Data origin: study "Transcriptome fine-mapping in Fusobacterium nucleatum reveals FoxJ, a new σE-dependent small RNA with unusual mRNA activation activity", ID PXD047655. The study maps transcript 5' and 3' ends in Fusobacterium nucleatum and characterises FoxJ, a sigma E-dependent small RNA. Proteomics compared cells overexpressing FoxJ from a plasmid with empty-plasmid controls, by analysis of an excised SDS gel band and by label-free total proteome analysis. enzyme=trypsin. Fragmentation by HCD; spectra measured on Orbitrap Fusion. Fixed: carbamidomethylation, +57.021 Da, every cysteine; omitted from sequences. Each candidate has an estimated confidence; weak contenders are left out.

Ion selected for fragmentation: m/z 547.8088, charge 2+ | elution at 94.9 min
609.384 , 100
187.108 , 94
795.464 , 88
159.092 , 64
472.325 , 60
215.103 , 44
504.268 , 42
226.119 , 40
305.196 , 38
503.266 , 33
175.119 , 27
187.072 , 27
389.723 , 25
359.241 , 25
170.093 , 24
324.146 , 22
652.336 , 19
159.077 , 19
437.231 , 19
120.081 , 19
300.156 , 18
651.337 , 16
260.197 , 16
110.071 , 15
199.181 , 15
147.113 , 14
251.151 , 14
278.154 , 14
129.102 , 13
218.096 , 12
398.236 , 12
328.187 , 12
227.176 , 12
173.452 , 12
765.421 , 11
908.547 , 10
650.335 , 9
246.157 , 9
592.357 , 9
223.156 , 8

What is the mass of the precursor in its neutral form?
1093.603 Da, from (m/z − 1.00728) × 2.

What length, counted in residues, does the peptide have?
Number of residues: 9.

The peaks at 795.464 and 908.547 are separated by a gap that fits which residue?
The gap equals 113.083 and corresponds to leucine or isoleucine (L/I), which has a residue mass of 113.084.

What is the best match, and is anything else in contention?
1. DAIWHLLAR	confident

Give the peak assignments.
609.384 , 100 y5
187.108 , 94 none
795.464 , 88 y6
159.092 , 64 imm(W)
472.325 , 60 y4
215.103 , 44 none
504.268 , 42 none
226.119 , 40 none
305.196 , 38 y5²⁺
503.266 , 33 none
175.119 , 27 y1
187.072 , 27 b2
389.723 , 25 y6-NH3²⁺
359.241 , 25 y3
170.093 , 24 none
324.146 , 22 internal WH
652.336 , 19 none
159.077 , 19 a2
437.231 , 19 internal IWH
120.081 , 19 none
300.156 , 18 b3
651.337 , 16 none
260.197 , 16 none
110.071 , 15 imm(H)
199.181 , 15 internal LL-CO
147.113 , 14 none
251.151 , 14 internal HL
278.154 , 14 none
129.102 , 13 none
218.096 , 12 none
398.236 , 12 y6²⁺
328.187 , 12 none
227.176 , 12 internal LL
173.452 , 12 none
765.421 , 11 none
908.547 , 10 y7
650.335 , 9 none
246.157 , 9 y2
592.357 , 9 y5-NH3
223.156 , 8 internal HL-CO